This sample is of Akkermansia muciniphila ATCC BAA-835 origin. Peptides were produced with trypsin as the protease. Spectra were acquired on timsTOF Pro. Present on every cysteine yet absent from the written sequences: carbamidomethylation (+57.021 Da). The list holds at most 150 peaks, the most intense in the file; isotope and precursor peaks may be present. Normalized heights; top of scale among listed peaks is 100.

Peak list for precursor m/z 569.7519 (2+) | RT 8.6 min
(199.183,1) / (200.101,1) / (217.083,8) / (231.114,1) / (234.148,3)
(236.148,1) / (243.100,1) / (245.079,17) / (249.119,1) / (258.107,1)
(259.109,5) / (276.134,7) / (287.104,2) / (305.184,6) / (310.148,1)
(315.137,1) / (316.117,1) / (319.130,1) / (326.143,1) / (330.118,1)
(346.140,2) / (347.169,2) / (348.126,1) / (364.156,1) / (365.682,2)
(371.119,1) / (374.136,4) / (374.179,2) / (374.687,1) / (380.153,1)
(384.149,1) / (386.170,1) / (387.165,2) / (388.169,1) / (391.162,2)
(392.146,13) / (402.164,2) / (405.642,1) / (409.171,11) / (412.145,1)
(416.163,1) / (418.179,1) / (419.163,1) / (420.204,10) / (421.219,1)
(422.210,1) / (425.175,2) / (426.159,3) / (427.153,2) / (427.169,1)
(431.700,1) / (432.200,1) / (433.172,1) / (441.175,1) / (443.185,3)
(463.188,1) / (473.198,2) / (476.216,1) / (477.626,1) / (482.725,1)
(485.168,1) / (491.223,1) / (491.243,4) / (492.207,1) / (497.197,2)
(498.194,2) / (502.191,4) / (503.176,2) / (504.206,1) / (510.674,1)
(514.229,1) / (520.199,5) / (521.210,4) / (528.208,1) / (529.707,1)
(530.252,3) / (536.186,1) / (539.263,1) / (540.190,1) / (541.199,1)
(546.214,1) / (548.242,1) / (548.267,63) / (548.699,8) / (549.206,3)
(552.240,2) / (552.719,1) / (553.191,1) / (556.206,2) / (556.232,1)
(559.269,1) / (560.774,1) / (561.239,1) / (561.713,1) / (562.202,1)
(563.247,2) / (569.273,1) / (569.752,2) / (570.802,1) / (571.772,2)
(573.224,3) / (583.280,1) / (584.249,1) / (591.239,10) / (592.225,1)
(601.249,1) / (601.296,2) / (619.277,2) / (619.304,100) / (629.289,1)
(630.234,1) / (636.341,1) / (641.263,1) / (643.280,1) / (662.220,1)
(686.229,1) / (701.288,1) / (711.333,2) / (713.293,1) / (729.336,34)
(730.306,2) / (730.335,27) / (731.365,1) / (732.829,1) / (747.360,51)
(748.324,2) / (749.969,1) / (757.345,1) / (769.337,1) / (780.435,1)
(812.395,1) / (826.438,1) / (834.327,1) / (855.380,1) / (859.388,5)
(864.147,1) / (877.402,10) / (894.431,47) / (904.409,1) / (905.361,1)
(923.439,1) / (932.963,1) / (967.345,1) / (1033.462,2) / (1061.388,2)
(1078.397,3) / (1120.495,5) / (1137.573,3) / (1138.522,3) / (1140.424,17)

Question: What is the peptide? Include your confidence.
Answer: DEFQAGADASK
Confidence: 99%

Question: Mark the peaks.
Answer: [(619.304, "y7"), (548.267, "y6"), (747.360, "y8"), (894.431, "y9"), (245.079, "b2"), (392.146, "b3"), (591.239, "b5"), (877.402, "y9-NH3"), (420.204, "y4"), (217.083, "a2"), (276.134, "int. FQ"), (305.184, "y3"), (520.199, "b4"), (491.243, "y5"), (502.191, "b4-H2O"), (374.136, "b3-H2O"), (234.148, "y2"), (530.252, "y6-H2O"), (573.224, "b5-H2O"), (601.296, "y7-H2O"), (503.176, "b4-NH3"), (347.169, "int. FQA"), (569.752, "parent++"), (563.247, "a5"), (374.179, "y8++"), (492.207, "a4"), (905.361, "b9"), (834.327, "b8"), (701.288, "b7-H2O"), (200.101, "int. QA"), (364.156, "a3"), (258.107, "int. ADA"), (561.239, "parent-NH3++"), (476.216, "int. EFQA")]

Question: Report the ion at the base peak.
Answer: The ion y7 gives the peak at m/z 619.304; it corresponds to the last 7 residues (AGADASK), charge 1+.